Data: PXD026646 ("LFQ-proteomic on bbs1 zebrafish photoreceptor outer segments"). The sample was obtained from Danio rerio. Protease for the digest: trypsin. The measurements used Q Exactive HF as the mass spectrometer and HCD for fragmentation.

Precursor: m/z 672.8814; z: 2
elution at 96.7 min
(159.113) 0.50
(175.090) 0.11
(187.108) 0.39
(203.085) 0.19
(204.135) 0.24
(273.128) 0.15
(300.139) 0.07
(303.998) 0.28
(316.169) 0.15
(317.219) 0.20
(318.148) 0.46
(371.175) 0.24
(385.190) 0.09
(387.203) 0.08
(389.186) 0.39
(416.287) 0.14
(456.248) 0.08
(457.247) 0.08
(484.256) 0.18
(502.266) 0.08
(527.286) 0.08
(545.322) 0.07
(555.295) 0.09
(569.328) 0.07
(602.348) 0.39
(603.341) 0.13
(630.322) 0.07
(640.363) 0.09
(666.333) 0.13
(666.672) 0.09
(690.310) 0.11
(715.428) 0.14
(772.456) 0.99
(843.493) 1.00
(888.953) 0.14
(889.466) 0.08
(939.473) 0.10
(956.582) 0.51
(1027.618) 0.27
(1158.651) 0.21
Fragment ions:
* 204.135 = y2 +GK
* 317.219 = y3 +L
* 416.287 = y4 +V
* 545.322 = y5 +E
* 602.348 = y6 +G
* 715.428 = y7 +I
* 772.456 = y8 +G
* 843.493 = y9 +A
* 956.582 = y10 +L
* 1027.618 = y11 +A
* 1158.651 = y12 +M
* 187.108 = b2 +SV
* 318.148 = b3 +M
* 389.186 = b4 +A
* 502.266 = b5 +L
* 630.322 = b7 +AG
* 300.139 = b3-H2O
* 371.175 = b4-H2O
* 484.256 = b5-H2O
* 555.295 = b6-H2O
* 159.113 = a2
* 175.090 = int MA-CO
* 203.085 = int MA
* 316.169 = int MAL
* 387.203 = int MALA
ID: SVMALAGIGEVLGK
Confidence: 99%
Lower-ranked matches: none
Elemental formula: C59H105N15O18S
Precursor error: -0.0 ppm
Intensity explained: 81%
Cleavages seen: 11 of 13
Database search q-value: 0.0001
Protein match: Barrier-to-autointegration factor (banf1, Q6P026)
Organism: Danio rerio
Precursor neutral mass: 1343.748 Da
Residues whose order the peaks leave open: S1-V2, G13-K14